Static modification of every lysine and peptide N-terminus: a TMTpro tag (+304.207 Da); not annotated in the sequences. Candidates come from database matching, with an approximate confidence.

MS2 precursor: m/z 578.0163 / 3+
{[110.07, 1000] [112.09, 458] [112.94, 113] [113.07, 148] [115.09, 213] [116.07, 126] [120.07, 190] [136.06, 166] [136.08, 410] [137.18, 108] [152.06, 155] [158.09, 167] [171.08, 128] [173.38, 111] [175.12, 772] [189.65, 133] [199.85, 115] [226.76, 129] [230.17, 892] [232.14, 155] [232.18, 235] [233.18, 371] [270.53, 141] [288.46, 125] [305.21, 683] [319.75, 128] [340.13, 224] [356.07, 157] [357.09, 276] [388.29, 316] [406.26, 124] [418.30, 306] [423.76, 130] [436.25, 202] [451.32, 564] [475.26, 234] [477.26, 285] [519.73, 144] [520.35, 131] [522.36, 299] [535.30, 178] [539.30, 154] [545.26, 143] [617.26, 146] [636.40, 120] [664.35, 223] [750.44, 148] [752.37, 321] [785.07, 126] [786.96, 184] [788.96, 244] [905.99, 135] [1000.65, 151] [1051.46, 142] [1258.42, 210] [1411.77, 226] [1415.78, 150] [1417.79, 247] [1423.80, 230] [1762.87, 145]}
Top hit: MNKNNAK
Reliability: fairly high
Alternative assignments: none
Modified residues: only the fixed ones; Elemental formula: C56[13C]21H133N15[15N]6O20S; Theoretical neutral mass: 1731.0283 Da; Share of listed intensity explained: 14%; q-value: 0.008
Ion assignments: 451.32 = y1 | 522.36 = y2 | 636.40 = y3 | 750.44 = y4 | 436.25 = b1 | 305.21 = tag ion

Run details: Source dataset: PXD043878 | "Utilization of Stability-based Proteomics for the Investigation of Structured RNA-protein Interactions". The biological material was derived from Homo sapiens. Sample conditions: strain: LNCaP; material: nuclear lysate. Protein digestion was performed with trypsin. Instrument: Orbitrap Exploris 480 (fragmentation by HCD).